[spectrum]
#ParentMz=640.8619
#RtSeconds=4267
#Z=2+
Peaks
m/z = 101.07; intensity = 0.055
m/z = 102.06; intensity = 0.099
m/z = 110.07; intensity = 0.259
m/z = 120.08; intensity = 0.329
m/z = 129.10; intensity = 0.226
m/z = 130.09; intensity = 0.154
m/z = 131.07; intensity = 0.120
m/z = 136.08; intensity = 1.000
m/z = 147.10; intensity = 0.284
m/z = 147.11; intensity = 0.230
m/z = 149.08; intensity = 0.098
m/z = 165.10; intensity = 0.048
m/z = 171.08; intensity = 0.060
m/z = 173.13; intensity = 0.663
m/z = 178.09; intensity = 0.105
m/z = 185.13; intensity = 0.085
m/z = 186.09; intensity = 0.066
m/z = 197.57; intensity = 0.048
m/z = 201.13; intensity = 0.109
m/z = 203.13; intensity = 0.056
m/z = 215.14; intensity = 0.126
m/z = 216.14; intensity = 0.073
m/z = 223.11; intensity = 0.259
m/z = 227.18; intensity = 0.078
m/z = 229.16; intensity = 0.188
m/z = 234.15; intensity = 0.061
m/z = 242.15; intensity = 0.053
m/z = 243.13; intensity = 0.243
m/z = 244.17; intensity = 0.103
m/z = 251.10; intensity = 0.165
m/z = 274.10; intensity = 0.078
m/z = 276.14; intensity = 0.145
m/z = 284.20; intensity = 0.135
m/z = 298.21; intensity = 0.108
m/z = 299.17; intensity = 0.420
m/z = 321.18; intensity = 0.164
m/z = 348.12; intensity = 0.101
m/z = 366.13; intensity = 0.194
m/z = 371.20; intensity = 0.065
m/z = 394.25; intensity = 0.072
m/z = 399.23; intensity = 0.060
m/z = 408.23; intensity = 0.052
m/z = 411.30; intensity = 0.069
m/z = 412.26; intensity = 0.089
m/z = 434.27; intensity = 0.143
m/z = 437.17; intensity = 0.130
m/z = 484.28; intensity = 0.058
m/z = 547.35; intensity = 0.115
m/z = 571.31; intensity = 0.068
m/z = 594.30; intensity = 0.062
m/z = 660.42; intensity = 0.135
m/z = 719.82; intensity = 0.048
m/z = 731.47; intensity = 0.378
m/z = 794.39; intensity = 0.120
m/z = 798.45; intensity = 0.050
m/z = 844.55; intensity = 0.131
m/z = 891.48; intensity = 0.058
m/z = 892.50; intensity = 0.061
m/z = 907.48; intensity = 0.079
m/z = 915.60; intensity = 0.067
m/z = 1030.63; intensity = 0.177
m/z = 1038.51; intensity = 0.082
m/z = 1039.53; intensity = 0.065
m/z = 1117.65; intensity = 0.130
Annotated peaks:
ion	m/z
y1-H2O	129.10
y1-NH3	130.09
imm(Y)	136.08
y1	147.11
LS-CO internal	173.13
AI internal	185.13
LS internal	201.13
y2-H2O	216.14
a2	223.11
II internal	227.18
y2	234.15
b2	251.10
IAI internal	298.21
y3	321.18
b3-H2O	348.12
b3	366.13
DAIA internal	371.20
IAII internal	411.30
y4	434.27
b4	437.17
y5	547.35
y6	660.42
y7	731.47
y8	844.55
y9	915.60
y10	1030.63
y11	1117.65
Candidates, best first:
  YSDAIAIILSSK, 0.99
PTMs: none
Elemental formula: C58H97N13O19
Error: +5.4 ppm
Share of listed intensity explained: 56%
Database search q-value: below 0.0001
Protein match: Mitochondrial 15S rRNA processing factor CCM1 (CCM1, P48237)
Protein positions: 802-813
Stretches of unproven order: none

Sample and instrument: The sample was sourced from Saccharomyces cerevisiae. Sample conditions: material: mitochondria; genotype: wild type; method: Orbitrap Exploris 480, DDA positive mode. Cleaved with trypsin. Fragmentation mode: HCD.